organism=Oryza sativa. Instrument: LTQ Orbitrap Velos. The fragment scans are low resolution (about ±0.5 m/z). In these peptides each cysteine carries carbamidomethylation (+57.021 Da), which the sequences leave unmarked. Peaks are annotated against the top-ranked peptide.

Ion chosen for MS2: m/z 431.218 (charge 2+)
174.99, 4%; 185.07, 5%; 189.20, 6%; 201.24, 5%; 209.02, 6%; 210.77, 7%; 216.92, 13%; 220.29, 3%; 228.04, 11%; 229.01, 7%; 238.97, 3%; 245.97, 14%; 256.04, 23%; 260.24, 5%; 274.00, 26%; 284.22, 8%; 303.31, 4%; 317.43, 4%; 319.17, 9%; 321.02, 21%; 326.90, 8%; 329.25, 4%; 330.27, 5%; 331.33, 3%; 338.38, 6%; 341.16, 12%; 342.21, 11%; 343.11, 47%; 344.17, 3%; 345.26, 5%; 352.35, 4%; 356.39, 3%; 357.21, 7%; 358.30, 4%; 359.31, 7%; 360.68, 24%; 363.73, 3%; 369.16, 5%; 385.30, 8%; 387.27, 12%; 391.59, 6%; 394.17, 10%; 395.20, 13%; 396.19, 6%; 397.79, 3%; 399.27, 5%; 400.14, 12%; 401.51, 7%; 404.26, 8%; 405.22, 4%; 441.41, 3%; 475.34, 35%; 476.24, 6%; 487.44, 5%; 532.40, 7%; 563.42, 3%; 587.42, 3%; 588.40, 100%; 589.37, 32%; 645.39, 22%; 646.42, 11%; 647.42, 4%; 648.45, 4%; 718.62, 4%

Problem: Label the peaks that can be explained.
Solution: y5 = 588.40; y6 +G = 645.39; b2 +ES = 216.92; b3 +G = 274.00; y2-H2O = 228.04; b3-H2O = 256.04; y2 or a3 = 245.97; y5 isotope = 589.37; y6 isotope = 646.42

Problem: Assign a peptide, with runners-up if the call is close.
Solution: ESGATK(ac)GK(ac) - 85%; (ac)-ESGATKGK(ac) - 10%
The site of the modification is ambiguous.

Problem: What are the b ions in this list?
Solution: b2 and b3.

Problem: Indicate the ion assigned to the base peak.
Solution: The signal at m/z 588.40 is annotated y5: the last 5 residues (ATKGK), charge 1+.